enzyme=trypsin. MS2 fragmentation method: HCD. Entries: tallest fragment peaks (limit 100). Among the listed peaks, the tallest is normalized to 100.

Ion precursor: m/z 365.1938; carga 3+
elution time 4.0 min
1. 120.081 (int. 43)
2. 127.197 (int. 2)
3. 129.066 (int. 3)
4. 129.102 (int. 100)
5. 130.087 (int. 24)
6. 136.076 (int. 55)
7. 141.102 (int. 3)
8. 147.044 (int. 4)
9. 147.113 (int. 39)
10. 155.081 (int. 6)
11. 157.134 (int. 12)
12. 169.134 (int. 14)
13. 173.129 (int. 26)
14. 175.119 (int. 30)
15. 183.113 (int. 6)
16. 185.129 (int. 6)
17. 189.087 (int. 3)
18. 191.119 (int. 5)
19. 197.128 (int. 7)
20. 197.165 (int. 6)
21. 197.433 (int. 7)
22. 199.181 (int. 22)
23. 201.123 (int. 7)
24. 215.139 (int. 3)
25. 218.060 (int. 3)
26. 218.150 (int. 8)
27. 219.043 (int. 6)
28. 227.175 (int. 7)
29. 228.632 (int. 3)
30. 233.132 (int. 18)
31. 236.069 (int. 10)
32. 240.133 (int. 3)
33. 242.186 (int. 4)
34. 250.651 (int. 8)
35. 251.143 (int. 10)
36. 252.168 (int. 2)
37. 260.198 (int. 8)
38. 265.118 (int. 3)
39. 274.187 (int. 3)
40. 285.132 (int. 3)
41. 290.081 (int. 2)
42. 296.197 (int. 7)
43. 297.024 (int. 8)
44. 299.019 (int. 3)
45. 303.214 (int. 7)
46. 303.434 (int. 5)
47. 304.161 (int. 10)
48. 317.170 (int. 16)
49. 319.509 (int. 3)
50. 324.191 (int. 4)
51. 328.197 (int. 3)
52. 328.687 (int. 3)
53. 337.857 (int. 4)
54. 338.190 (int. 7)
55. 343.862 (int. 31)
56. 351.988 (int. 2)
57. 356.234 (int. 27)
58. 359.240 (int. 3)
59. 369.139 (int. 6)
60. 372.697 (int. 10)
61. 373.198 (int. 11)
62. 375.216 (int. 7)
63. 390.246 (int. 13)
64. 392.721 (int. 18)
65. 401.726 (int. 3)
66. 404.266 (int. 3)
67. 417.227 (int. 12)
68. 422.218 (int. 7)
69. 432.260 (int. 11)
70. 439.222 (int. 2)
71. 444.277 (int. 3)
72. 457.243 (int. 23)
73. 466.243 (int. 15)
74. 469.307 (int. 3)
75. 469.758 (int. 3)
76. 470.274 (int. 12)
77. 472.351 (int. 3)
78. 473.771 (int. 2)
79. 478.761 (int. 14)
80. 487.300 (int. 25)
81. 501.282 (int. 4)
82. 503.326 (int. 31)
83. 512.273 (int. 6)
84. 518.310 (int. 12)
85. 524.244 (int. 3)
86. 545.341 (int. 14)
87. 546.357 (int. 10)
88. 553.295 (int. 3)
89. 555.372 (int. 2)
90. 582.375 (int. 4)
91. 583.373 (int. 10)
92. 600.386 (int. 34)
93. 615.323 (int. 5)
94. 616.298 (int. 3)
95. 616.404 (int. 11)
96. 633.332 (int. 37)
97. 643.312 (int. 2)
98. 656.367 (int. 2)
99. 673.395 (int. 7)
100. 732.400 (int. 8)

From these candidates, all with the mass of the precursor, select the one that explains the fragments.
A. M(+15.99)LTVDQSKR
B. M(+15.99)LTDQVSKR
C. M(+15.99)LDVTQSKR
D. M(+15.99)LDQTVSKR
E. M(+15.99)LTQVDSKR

It is A, M(+15.99)LTVDQSKR.

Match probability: 0.99
What each peak is:
- y1, 175.119
- b2-CH4SO, 197.128
- a2, 233.132
- y4-H2O++, 250.651
- y4-NH3++, 251.143
- y2, 303.214
- y5++, 317.170
- parent-CH4SO+++, 343.862
- y3, 390.246
- y7++, 417.227
- y8++, 473.771
- y4-NH3, 501.282
- b5-CH4SO, 512.273
- y4, 518.310
- y5-H2O, 615.323
- y5, 633.332
- y6, 732.400